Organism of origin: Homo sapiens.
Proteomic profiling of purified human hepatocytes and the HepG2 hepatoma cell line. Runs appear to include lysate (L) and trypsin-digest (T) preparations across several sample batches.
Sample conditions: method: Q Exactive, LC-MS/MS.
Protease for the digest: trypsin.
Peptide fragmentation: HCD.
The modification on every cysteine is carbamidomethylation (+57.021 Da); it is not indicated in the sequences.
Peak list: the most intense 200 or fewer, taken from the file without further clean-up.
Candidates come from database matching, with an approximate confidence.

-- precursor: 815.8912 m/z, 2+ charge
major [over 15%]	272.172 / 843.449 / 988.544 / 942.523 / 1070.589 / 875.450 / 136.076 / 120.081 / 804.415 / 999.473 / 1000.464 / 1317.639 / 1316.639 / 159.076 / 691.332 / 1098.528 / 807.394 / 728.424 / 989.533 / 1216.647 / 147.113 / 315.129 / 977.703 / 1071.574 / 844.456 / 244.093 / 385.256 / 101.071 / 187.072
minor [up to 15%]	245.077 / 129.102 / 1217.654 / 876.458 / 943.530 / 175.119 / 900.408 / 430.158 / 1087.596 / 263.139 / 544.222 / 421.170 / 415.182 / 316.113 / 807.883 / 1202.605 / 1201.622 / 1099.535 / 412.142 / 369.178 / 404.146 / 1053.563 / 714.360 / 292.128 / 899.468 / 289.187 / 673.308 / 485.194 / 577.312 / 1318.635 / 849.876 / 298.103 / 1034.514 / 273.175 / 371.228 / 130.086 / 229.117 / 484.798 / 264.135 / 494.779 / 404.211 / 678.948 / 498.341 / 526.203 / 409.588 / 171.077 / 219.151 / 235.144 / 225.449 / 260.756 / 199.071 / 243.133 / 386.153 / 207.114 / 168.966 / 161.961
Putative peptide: N(+0.98)AQDMQVDETLIPR (high, 98%)
Mods: deamidation on N1; Precursor mass error: +0.6 ppm; Cleavages seen: 11 of 13; Source protein: Sodium-dependent phosphate transport protein 4 (SLC17A3, O00476); Location: 16-29; Observed mass: 1629.768 Da; Order not fixed by the main ion series: N1-A2, E9-T10
Peak assignments:
- 101.071: imm(Q)
- 159.076: a2
- 175.119: y1
- 187.072: b2
- 272.172: y2
- 273.175: y2 iso1
- 298.103: b3-NH3
- 315.129: b3
- 385.256: y3
- 412.142: b4-H2O
- 430.158: b4
- 498.341: y4
- 728.424: y6
- 843.449: y7
- 844.456: y7 iso1
- 942.523: y8
- 943.530: y8 iso1
- 1053.563: y9-NH3
- 1070.589: y9
- 1201.622: y10
- 1316.639: y11
- 1317.639: y11 iso1
- 1318.635: y11 iso2